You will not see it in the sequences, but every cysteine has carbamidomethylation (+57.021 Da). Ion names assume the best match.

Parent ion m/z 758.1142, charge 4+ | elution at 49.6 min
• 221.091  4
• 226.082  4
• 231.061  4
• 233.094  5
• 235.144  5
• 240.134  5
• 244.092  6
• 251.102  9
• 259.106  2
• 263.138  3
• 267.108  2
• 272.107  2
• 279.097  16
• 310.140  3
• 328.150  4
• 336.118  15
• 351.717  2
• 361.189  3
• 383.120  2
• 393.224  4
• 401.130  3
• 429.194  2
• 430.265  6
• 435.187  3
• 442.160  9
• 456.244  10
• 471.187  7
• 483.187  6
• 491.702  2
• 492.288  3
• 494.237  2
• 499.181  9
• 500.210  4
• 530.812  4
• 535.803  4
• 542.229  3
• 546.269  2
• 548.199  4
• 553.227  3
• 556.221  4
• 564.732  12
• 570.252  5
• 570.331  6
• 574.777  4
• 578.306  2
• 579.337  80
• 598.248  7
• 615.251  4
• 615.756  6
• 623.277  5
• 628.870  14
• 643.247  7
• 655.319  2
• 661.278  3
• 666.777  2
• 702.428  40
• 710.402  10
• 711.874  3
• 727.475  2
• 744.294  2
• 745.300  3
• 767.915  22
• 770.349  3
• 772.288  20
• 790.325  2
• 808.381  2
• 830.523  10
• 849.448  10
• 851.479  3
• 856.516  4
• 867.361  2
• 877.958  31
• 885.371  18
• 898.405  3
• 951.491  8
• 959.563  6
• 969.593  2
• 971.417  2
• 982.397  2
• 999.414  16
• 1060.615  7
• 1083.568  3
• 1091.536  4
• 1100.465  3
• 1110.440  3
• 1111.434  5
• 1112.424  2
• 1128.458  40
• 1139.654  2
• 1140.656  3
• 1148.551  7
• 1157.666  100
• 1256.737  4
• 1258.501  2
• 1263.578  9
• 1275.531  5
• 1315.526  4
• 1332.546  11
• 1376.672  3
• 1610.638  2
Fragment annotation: y3+ +FAR at 393.224, y4+ +V at 492.288, y6+ +PI at 702.428, y6++ at 351.717, y7+ +K at 830.523, y8+ +E at 959.563, y9+ +T at 1060.615, y9++ at 530.812, y10+ +P at 1157.666, y10++ at 579.337, y11+ +V at 1256.737, y11++ at 628.870, y12++ +Y at 710.402, y13++ +D at 767.915, y14++ +Y at 849.448, y15++ +G at 877.958, y16++ +F at 951.491, b2+ +DD at 231.061, b5+ +FQH at 643.247, b6+ +E at 772.288, b7+ +L at 885.371, b8+ +N at 999.414, b8++ at 500.210, b9+ +E at 1128.458, b9++ at 564.732, b10+ +F at 1275.531, b11+ +G at 1332.546, b11++ at 666.777, b13+ +YD at 1610.638, b18++ at 1100.465, y10-H2O+ at 1139.654, y10-H2O++ at 570.331, b7-H2O+ at 867.361, b8-NH3+ at 982.397, b8-NH3++ at 491.702, b9-H2O+ at 1110.440, b9-NH3+ at 1111.434, b9-NH3++ at 556.221, b10-NH3+ at 1258.501, b11-NH3+ at 1315.526, a5+ at 615.251, a6+ at 744.294, a8+ at 971.417, GY internal at 221.091, NE-H2O internal at 226.082, YV-CO internal at 235.144, NE internal at 244.092, YD-CO internal at 251.102, YV internal at 263.138, HE internal at 267.108, YD internal at 279.097, PTE-H2O internal at 310.140, PTE internal at 328.150, GYD internal at 336.118, YDY internal at 442.160, PTEK internal at 456.244, FGYD internal at 483.187, HELN internal at 494.237, GYDY internal at 499.181
Suggested sequence: DDFQHELNEFGYDYVPTEKPIVFAR (confident, 99%)
PTMs: none
Calculated monoisotopic mass: 3028.4243 Da
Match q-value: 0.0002
Observed mass: 3028.428 Da
Order taken from the database: F3-H5, P20-I21, F23-R25

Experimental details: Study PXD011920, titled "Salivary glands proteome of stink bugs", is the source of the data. The sample: material: salivary glands (mature females); extract: soluble protein, trypsin digest. The sample was digested using trypsin. Spectrometer: Q Exactive Plus.